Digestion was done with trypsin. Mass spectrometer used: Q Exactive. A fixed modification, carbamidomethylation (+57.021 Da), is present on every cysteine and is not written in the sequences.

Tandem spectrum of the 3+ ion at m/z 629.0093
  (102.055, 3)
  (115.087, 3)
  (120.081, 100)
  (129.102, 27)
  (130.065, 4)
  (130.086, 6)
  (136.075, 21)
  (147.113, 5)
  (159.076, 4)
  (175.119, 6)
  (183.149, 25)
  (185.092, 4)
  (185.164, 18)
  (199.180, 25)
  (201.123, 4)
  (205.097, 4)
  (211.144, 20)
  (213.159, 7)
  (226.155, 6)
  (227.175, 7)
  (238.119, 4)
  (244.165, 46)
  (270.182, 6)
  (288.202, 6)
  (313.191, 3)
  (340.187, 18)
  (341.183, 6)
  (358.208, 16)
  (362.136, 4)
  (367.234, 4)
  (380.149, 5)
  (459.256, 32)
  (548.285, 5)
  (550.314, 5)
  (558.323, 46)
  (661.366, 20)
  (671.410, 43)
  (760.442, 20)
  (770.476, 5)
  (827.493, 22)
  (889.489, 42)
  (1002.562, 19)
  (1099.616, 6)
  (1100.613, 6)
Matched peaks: {"147.11": "y1 +K", "244.17": "y2 +P", "358.21": "y3 +N", "459.26": "y4 +T", "558.32": "y5 +V", "671.41": "y6 +I", "770.48": "y7 +V", "827.49": "y8 +G", "227.18": "b2 +LL", "129.10": "y1-H2O", "130.09": "y1-NH3", "226.16": "y2-H2O", "341.18": "y3-NH3", "199.18": "a2", "159.08": "SA internal", "185.16": "VI-CO internal", "201.12": "VT internal", "205.10": "FG internal", "213.16": "VI internal", "270.18": "GVI internal", "120.08": "F immonium", "136.08": "Y immonium"}
Match: LLYDTFSAFGVIVTNPK
Posterior probability: 99%
Mods: none; Formula: C90H137N19O25; Monoisotopic mass: 1884.0033 Da; Precursor mass error: +1.5 ppm; Share of listed intensity explained: 66%; Bonds covered: 9 of 16; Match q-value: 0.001; Measured neutral mass: 1884.006 Da; Order not shown by the fragments: Y3-F9